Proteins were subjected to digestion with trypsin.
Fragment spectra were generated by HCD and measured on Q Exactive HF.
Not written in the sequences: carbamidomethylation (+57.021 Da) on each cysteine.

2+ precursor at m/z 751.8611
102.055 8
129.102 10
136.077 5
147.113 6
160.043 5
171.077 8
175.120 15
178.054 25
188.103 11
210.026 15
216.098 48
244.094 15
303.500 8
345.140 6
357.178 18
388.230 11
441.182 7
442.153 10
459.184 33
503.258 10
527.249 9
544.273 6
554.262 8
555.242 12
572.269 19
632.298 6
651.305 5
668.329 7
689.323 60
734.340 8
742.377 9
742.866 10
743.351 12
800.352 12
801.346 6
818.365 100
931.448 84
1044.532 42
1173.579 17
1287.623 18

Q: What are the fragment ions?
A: imm. E (102.055), y1 (175.120), a2 (188.103), b2 (216.098), internal NE (244.094), internal TNE (345.140), internal NEL (357.178), y3 (388.230), b4-NH3 (442.153), b4 (459.184), y4 (503.258), a5 (544.273), b5-H2O (554.262), b5-NH3 (555.242), b5 (572.269), y5 (632.298), b6-NH3 (668.329), y6 (689.323), precursor-NH3²⁺ (743.351), y7-H2O (800.352), y7-NH3 (801.346), y7 (818.365), y8 (931.448), y9 (1044.532), y10 (1173.579), y11 (1287.623)

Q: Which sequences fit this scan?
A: NTNELIEGEDNVR, 0.99

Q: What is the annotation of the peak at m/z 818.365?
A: That's y7 at m/z 818.365, in other words the last 7 residues (EGEDNVR), charge 1+.

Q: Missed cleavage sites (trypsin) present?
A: The peptide contains none.